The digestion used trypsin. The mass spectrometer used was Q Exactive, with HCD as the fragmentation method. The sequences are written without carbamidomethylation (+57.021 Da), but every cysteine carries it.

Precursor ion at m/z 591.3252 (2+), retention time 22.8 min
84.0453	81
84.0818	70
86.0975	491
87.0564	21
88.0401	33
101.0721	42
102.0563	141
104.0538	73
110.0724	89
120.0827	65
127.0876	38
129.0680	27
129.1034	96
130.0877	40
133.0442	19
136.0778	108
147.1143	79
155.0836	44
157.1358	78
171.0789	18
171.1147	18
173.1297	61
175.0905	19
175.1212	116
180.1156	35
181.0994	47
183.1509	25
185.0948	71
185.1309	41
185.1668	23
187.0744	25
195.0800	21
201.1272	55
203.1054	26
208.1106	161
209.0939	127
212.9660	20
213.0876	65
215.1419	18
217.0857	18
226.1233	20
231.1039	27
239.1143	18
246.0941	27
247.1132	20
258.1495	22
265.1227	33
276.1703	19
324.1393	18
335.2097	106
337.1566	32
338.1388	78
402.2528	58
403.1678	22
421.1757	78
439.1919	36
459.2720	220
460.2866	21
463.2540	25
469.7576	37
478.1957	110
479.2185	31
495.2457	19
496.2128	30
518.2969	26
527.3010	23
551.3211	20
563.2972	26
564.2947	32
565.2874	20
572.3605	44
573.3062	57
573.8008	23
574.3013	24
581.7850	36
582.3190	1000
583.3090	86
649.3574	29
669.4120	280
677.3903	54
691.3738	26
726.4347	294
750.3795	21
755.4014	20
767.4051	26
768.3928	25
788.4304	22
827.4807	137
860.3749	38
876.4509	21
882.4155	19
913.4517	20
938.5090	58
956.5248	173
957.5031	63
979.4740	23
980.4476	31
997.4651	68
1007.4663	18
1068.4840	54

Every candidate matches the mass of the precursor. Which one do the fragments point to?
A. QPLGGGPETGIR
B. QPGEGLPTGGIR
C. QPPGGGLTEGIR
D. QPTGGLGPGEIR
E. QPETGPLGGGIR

The answer is E.

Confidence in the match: confident
Explained peaks: imm. E-H2O 84.0453; imm. L/I 86.0975; a(1) 101.0721; imm. E 102.0563; internal GP-CO 127.0876; internal GP 155.0836; internal LG 171.1147; y(1) 175.1212; b(2)-H2O 208.1106; b(2)-NH3 209.0939; b(2) 226.1233; y(7)++ 335.2097; b(3)-H2O 337.1566; b(3)-NH3 338.1388; y(4) 402.2528; b(4)-NH3 439.1919; y(5) 459.2720; y(10)-H2O++ 469.7576; b(5)-NH3 496.2128; y(11)++ 527.3010; y(6) 572.3605; precursor-H2O++ 582.3190; y(7) 669.4120; y(8) 726.4347; y(9) 827.4807; y(10)-H2O 938.5090; y(10) 956.5248